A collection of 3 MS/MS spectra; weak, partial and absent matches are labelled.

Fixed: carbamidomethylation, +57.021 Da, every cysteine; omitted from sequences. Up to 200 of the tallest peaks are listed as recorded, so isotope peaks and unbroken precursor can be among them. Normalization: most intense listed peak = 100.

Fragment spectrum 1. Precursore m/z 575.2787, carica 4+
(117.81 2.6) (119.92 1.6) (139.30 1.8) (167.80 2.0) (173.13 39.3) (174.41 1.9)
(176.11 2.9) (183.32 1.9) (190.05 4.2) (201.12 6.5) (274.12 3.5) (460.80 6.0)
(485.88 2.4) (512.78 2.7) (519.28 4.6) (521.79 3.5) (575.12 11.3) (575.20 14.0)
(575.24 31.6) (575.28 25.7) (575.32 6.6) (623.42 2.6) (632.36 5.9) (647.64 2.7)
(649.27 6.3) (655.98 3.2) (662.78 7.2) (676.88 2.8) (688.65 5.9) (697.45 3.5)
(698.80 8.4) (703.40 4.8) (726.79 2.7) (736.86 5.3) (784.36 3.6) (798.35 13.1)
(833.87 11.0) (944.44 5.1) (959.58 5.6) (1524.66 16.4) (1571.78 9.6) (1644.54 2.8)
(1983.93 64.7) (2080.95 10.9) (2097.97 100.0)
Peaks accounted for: nothing assigned
First choice: unassigned

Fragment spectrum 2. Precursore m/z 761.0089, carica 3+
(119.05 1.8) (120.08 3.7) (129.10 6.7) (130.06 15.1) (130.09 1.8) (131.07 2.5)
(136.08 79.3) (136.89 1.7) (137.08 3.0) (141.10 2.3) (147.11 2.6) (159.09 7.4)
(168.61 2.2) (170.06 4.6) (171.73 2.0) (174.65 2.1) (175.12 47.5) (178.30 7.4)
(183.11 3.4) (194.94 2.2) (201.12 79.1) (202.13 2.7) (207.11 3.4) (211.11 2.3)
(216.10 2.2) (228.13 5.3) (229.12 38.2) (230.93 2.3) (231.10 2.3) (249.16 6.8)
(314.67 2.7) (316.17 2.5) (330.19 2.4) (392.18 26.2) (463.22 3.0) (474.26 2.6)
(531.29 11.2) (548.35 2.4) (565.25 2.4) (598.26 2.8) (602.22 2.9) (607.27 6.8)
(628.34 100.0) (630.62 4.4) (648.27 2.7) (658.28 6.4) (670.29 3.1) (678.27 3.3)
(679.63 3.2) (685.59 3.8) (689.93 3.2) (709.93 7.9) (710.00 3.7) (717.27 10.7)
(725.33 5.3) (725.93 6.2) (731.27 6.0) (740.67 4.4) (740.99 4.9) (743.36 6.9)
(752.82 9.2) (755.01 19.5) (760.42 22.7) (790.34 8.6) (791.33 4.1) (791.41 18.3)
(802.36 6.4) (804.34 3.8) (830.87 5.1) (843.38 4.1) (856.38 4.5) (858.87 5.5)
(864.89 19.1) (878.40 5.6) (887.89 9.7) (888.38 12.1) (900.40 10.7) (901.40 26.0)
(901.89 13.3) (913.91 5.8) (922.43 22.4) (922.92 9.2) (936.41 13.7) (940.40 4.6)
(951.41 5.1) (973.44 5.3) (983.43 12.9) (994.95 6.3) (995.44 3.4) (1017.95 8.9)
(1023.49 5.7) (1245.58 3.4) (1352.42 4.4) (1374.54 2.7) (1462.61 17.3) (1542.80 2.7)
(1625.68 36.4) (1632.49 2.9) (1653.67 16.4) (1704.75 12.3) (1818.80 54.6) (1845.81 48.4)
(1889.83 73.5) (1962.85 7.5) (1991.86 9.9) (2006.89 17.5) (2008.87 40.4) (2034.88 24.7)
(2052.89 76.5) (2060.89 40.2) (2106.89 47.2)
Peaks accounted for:
136.08,Imm-Y
137.08,Imm-Y 13C
175.12,y1
201.12,a2
202.13,a2 13C
211.11,b2-H2O
216.10,int(NT)
229.12,b2
314.67,y6²⁺
392.18,b3
463.22,b4
474.26,y4
531.29,y5
628.34,y6
630.62,y18³⁺
752.82,y14²⁺
755.01,precursor-H2O³⁺
791.41,y7
802.36,y15²⁺
901.40,y17-NH3²⁺
901.89,y17-NH3²⁺ 13C
922.43,y8
936.41,y18-H2O²⁺
1017.95,y19-H2O²⁺
1023.49,y9
1374.54,y13-NH3
1625.68,a15
1653.67,b15
1704.75,y16
1818.80,y17
1889.83,y18
1991.86,b19
2034.88,y19-H2O
2052.89,y19
2106.89,b20
First choice: DLYANTVLS[Phospho]GGSTMYPGIADR
Reliability: 0.55
Next best: DLYANTVLSGGS[Phospho]TMYPGIADR (0.15); DLYANT[Phospho]VLSGGSTMYPGIADR (0.10)

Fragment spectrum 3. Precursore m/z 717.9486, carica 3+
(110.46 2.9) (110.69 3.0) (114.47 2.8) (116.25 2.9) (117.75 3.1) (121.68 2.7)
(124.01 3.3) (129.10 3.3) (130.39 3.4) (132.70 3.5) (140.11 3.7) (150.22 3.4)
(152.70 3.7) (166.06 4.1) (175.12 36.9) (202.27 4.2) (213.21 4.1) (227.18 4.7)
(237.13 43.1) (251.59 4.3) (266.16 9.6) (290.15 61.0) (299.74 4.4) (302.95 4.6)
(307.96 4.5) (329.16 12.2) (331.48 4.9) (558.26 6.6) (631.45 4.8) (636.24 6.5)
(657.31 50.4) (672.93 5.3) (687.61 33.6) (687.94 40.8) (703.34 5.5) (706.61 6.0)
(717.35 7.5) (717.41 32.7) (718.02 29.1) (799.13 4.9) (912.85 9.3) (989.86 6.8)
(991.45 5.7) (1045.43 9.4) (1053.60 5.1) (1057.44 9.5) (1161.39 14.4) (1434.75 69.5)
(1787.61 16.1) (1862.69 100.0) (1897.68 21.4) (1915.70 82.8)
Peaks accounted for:
175.12,y1
237.13,b2
266.16,int(HK)
290.15,y2
636.24,y5
991.45,y8
1161.39,b9
1787.61,y14
1862.69,b15
1897.68,y15-H2O
1915.70,y15
First choice: VHKECCHGDLLECADDR plus a calcium ion in place of two protons (+37.947 Da), site not determined
Reliability: 0.40
Next best: none found

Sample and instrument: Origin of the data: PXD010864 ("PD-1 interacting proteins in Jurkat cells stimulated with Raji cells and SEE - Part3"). The sample analysed here came from Homo sapiens. Digestion protease: trypsin. Instrument = Orbitrap Fusion Lumos. Processing: isotope clusters collapsed and converted to charge 1; other peaks left as measured.